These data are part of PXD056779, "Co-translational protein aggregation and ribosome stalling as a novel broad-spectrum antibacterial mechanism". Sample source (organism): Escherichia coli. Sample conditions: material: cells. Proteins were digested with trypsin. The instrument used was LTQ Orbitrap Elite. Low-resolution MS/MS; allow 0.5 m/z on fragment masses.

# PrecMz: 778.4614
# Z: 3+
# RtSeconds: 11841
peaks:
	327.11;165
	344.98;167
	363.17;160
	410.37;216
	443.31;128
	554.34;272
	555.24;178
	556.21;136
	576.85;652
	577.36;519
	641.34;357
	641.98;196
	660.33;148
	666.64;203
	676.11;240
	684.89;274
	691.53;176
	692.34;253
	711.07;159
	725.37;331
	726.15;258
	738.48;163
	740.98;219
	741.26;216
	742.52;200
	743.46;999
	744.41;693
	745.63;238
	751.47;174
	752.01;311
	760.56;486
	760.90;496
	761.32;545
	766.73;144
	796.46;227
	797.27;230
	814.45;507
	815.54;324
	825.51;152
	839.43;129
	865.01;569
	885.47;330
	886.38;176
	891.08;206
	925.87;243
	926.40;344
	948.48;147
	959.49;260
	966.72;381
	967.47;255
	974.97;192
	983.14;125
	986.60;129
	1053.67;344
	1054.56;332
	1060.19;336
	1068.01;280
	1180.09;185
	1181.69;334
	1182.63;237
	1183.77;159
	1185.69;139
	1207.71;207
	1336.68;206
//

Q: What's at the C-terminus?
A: R, that is, arginine.

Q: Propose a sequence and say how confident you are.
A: AQVALAWLLSKPGIAAPIIGTSR (0.99)

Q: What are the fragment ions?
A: 363.17 y3, 443.31 y9++, 554.34 b6, 576.85 y12++, 641.34 y13++, 684.89 y14++, 725.37 b14++, 740.98 y15++, 743.46 y7, 751.47 b15-H2O++, 760.90 b15++, 796.46 y8-H2O or b16++, 814.45 y8, 815.54 y8 iso1, 825.51 a8, 885.47 y9, 886.38 y9 iso1, 926.40 y18++, 966.72 b9, 1053.67 b10, 1068.01 y21++, 1181.69 b11, 1182.63 b11 iso1

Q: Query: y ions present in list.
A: y3, y7, y8, y9, y12, y13, y14, y15, y18 and y21.